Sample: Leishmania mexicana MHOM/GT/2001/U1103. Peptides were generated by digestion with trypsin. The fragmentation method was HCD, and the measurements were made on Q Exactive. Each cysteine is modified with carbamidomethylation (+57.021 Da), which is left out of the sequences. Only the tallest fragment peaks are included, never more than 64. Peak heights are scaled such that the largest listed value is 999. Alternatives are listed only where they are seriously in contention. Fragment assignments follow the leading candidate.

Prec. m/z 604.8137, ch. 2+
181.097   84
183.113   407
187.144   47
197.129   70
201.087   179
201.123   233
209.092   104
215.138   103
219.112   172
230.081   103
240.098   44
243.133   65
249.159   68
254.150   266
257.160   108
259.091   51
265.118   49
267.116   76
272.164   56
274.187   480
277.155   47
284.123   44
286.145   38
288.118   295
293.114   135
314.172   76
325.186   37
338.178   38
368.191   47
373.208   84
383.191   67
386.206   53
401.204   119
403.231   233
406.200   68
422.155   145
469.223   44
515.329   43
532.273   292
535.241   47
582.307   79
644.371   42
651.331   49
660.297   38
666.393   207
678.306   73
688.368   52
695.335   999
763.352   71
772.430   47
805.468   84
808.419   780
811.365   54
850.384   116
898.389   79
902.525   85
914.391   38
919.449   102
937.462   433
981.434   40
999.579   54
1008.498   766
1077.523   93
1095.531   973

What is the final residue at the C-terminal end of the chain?
Arginine, symbol R.

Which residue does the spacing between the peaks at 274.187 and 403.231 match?
Subtraction gives 129.044, which matches the residue mass of glutamate (E) (129.043).

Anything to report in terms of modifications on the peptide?
No reportable modification.

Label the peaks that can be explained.
274.187: y2, 403.231: y3, 532.273: y4, 695.335: y5, 808.419: y6, 937.462: y7, 1008.498: y8, 1095.531: y9, 201.123: b2, 272.164: b3, 401.204: b4, 257.160: y2-NH3, 386.206: y3-NH3, 678.306: y5-NH3, 919.449: y7-H2O, 1077.523: y9-H2O, 183.113: b2-H2O, 254.150: b3-H2O, 383.191: b4-H2O, 373.208: a4, 201.087: internal AE, 215.138: internal EI-CO, 243.133: internal EI, 249.159: internal IY-CO, 259.091: internal EE, 265.118: internal YE-CO, 277.155: internal IY, 288.118: internal SAE, 293.114: internal YE, 314.172: internal AEI, 406.200: internal EIY, 422.155: internal YEE, 535.241: internal EIYE

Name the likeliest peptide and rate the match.
ISAEIYEEVR [99%]

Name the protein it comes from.
Histone H4 (LMXM_15_0010, E9APZ8), residues 45 to 54 (not unique: other genes encoding it, 1).

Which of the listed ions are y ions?
y2, y3, y4, y5, y6, y7, y8 and y9.

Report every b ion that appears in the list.
b2, b3 and b4.